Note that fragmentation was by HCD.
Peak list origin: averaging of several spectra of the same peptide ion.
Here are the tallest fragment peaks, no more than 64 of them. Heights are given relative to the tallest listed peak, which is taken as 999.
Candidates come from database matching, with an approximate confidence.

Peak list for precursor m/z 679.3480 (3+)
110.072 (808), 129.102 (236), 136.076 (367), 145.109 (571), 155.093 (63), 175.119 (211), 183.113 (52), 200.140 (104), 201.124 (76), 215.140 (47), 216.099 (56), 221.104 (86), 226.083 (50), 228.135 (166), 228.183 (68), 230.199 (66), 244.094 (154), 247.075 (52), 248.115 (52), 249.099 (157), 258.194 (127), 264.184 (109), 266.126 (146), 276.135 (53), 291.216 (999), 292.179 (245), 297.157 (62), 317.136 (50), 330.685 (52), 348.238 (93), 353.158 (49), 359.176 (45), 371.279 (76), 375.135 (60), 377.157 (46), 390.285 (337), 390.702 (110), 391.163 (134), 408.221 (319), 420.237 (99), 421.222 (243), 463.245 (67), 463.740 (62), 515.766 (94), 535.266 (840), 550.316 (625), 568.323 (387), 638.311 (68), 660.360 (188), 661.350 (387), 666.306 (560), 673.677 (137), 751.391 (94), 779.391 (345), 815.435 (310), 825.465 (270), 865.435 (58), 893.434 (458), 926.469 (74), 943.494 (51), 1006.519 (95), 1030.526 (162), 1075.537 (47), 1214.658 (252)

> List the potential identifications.
[iTRAQ4plex]-FQDMLNISQHQC[Carbamidomethyl]VK[iTRAQ4plex] - 0.99

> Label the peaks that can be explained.
110.072 [Imm-H] | 145.109 [whole tag] | 183.113 [internal IS-H2O] | 200.140 [internal LN-CO] | 201.124 [internal IS] | 216.099 [internal SQ] | 228.135 [internal LN] | 244.094 [internal QD] | 247.075 [internal DM] | 264.184 [a1] | 266.126 [internal QH] | 291.216 [y1] | 292.179 [b1] | 353.158 [internal SQH] | 359.176 [internal MLN] | 375.135 [internal QDM] | 390.285 [y2] | 408.221 [y5^2] | 420.237 [b2] | 463.740 [y6-NH3^2] | 515.766 [y7^2] | 535.266 [b3] | 550.316 [y3] | 638.311 [a4] | 660.360 [y4-H2O] | 661.350 [y4-NH3] | 666.306 [b4] | 673.677 [precursor-NH3^3] | 751.391 [y11^2] | 779.391 [b5] | 815.435 [y5] | 865.435 [a6] | 893.434 [b6] | 926.469 [y6-NH3] | 943.494 [y6] | 1006.519 [b7] | 1030.526 [y7] | 1075.537 [b8-H2O]

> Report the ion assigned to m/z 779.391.
Identity of m/z 779.391: b5 - the first 5 residues (FQDML), charge 1+.